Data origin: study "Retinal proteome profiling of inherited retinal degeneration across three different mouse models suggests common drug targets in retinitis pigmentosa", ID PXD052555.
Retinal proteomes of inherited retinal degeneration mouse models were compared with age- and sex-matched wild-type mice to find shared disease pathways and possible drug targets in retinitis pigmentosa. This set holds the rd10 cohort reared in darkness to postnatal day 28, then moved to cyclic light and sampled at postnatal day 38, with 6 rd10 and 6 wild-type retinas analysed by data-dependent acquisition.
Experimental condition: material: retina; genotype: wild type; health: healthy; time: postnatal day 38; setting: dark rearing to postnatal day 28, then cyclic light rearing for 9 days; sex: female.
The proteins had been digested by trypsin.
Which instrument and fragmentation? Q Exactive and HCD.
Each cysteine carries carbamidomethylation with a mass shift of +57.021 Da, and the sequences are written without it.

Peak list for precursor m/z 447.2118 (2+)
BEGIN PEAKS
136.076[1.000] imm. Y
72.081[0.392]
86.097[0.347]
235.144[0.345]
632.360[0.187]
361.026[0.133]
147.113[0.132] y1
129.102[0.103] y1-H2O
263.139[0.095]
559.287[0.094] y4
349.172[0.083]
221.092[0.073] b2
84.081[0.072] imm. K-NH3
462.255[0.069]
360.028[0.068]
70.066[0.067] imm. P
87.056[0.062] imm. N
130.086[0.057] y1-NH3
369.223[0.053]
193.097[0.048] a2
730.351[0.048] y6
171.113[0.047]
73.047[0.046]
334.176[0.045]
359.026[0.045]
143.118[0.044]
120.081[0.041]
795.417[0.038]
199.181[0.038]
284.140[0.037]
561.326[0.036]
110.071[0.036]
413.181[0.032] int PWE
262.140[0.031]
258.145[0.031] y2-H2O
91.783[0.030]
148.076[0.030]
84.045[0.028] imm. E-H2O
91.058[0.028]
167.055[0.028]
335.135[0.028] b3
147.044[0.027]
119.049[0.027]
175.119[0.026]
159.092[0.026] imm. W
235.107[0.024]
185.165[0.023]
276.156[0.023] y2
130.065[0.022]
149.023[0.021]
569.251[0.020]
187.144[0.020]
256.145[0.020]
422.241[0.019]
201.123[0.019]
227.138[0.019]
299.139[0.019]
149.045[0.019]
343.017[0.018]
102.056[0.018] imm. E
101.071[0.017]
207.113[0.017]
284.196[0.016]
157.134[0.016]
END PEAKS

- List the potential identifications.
  YGNPWEK (confidence 99%)
Looks chimeric with: VYAVLSDK, charge 2, m/z 447.75; its peaks: 262.140 -> y2 | 263.139 -> b2 | 334.176 -> b3 | 349.172 -> y3 | 462.255 -> y4 | 561.326 -> y5 | 632.360 -> y6